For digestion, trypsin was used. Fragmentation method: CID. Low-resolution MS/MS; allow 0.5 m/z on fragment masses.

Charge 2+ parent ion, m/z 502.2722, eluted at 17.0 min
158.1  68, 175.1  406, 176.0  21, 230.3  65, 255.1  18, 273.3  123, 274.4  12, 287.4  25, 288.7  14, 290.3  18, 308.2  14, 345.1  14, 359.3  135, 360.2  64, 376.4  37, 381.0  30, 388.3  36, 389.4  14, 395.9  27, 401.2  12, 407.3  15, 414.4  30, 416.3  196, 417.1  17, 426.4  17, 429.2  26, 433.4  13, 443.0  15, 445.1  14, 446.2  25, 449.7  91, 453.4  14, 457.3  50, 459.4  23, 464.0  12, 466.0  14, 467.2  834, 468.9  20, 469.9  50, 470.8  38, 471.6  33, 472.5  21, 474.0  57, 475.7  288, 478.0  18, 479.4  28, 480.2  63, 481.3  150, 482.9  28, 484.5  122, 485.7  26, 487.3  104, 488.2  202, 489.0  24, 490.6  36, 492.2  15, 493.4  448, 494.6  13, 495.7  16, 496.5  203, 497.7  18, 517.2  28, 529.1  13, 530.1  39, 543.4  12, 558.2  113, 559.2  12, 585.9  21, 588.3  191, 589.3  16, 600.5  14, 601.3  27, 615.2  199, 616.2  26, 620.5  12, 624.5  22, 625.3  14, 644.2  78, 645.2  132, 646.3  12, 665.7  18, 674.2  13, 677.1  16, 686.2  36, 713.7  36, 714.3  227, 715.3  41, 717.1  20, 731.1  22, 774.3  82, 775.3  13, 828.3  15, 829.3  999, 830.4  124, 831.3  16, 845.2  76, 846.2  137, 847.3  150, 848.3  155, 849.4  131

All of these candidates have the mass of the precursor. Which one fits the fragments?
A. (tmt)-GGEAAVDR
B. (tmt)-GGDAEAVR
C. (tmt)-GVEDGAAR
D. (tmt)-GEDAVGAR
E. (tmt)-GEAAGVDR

E = (tmt)-GEAAGVDR.

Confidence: confident
Ions assigned: y1 175.1; y4 446.2; y5 517.2; y6 588.3; y7²⁺ 359.3; b2 416.3; b3 487.3; b4 558.2; b5 615.2; b6 714.3; b7 829.3; y1-NH3 158.1; y4-NH3 429.2; a2 388.3; parent-H2O²⁺ 493.4; b4+i 559.2; y6+i 589.3; b5+i 616.2; b6+i 715.3; b7+i 830.4